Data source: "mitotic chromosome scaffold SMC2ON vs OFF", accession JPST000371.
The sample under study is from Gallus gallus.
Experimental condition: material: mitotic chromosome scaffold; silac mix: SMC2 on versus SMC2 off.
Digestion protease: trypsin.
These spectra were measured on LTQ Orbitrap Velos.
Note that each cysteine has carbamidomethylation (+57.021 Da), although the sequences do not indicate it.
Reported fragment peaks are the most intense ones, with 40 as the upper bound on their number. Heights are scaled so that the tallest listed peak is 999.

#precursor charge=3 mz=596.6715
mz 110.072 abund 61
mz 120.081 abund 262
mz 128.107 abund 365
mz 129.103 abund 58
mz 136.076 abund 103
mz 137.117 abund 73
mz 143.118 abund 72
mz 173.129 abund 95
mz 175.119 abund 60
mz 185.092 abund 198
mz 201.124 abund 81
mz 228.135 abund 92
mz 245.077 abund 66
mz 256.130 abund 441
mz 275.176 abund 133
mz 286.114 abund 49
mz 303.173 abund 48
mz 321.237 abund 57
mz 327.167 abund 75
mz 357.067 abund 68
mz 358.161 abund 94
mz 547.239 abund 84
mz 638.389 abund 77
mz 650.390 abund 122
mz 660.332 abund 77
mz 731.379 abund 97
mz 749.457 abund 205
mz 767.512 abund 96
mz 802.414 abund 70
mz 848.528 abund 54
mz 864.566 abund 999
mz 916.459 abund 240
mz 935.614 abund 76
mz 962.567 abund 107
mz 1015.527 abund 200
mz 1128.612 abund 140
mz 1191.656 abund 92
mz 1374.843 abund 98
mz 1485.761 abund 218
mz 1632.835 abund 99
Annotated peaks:
650.390	y5+
749.457	y6+
848.528	y7+
962.567	y8+
638.389	y11++
1374.843	y12+
286.114	b4+
137.117	y1-H2O+
Hits: {"GGGNQVSLLNVVMDLK(+8)K(+8)": "90%"}
Cleavages seen: 7 of 16
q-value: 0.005
Source protein: Chromodomain-helicase-DNA-binding protein 4 (CHD4, A0A8V0ZGB8)
Location: 995-1011